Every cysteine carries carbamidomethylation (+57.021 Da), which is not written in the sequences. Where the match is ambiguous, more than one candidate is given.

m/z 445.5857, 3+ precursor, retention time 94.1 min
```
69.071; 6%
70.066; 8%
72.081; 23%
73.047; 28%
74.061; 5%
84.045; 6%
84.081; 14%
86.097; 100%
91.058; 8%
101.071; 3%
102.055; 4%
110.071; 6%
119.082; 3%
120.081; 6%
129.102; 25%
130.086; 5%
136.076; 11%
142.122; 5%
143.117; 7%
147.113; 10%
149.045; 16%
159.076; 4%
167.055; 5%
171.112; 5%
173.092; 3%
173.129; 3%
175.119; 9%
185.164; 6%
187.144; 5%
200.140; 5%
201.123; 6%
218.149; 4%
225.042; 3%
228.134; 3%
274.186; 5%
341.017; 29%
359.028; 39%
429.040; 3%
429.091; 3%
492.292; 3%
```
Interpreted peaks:
175.119 → y1
492.292 → y4
187.144 → a2
72.081 → imm(V)
74.061 → imm(T)
84.045 → imm(Q-17)
84.081 → imm(K-17)
86.097 → imm(L/I)
101.071 → imm(Q)
120.081 → imm(F)
Plausible peptides:
  ITASKDQVAVFR (confidence 0.60)

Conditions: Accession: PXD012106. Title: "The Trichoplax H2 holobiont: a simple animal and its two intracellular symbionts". The biological source of the sample is Trichoplax sp. H2. The sample: material: whole animals. For digestion, trypsin was used. Precursors were fragmented using HCD; instrument: Q Exactive.